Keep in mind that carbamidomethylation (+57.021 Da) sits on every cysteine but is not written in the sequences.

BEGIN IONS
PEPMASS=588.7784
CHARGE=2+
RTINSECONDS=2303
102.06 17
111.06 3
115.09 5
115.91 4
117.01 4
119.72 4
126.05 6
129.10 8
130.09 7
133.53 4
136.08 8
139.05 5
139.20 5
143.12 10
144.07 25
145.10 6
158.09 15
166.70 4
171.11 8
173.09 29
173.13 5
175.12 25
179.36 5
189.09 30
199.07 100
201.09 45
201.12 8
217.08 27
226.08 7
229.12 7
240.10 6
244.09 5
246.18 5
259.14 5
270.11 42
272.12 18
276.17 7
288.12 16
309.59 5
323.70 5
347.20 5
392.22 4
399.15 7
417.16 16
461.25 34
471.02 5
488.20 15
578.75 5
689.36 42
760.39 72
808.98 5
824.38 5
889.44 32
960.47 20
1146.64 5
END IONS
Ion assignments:
- y1, 175.12
- y2, 276.17
- y3, 347.20
- y4, 461.25
- y6, 689.36
- y7, 760.39
- y8, 889.44
- y9, 960.47
- b2, 217.08
- b3, 288.12
- b4, 417.16
- b5, 488.20
- y1-NH3, 158.09
- y2-NH3, 259.14
- b2-H2O, 199.07
- b3-H2O, 270.11
- b4-H2O, 399.15
- a2, 189.09
- internal-AV-CO, 143.12
- internal-TA-CO, 145.10
- internal-AV, 171.11
- internal-TA, 173.09
- internal-AE, 201.09
- internal-VE-CO, 201.12
- internal-EN-H2O, 226.08
- internal-VE, 229.12
- internal-EN, 244.09
- internal-AEA, 272.12
- imm E, 102.06
Likeliest peptide: DTAEAVENATR, probability 99%
Chemical formula: C46H77N15O21; Intensity explained: 82%; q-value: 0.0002; Protein match: BMA-NOL-5, isoform b (bma-nol-58, A0A0J9Y642); Protein's organism: Brugia malayi; Residues whose order the peaks leave open: D1-T2, V6-E7

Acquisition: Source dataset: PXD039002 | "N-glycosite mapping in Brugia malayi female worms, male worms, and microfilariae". The sample is from Brugia malayi. Sample details: material: whole worms; time: adult female; treatment: PNGase F deglycosylation in 18O water; extract: total tryptic peptides (no enrichment). Cleavage enzyme: trypsin. The peptide ions were fragmented by HCD; the mass spectrometer was Q Exactive.